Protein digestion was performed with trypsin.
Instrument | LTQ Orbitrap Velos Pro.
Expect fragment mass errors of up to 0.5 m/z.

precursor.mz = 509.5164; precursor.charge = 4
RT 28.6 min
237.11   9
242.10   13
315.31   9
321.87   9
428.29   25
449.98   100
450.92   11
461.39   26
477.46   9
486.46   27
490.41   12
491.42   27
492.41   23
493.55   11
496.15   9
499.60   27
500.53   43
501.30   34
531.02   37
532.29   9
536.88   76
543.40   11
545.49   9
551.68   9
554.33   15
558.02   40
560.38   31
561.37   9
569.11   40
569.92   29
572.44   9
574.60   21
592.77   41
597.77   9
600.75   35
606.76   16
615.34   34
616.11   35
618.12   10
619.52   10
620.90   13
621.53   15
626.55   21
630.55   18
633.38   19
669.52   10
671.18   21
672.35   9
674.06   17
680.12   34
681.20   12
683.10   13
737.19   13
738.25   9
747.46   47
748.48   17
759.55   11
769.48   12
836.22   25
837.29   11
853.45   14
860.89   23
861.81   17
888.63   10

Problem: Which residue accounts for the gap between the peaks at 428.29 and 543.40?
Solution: gap=115.11; residue=aspartate (D); residue mass=115.03

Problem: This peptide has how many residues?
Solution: Number of residues: 19.

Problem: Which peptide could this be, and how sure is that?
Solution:
1) HVKPTNEDSEGGIKDIPAK (confident)

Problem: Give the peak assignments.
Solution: b2 = 237.11; y3 = 315.31; y4 = 428.29; y9(2+) = 449.98; b8(2+) = 461.39; b15(3+) = 536.88; y5 = 543.40; y11(2+) = 558.02; b10-H2O(2+) = 560.38; b10(2+) = 569.11; b11(2+) = 597.77; y12(2+) = 615.34; b12(2+) = 626.55; y13(2+) = 680.12; b13(2+) = 683.10; y14(2+) = 737.19; y16(2+) = 836.22; b16(2+) = 860.89

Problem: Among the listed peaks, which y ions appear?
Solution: y3, y4, y5, y9, y11, y12, y13, y14 and y16.

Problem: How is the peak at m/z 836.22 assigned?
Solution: m/z 836.22 corresponds to y16(2+), i.e. the last 16 residues (PTNEDSEGGIKDIPAK), charge 2+.

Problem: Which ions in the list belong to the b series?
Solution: b2, b8, b10, b11, b12, b13, b15 and b16.

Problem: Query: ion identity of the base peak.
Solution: The ion at m/z 449.98 is y9(2+), corresponding to the last 9 residues (GGIKDIPAK), charge 2+.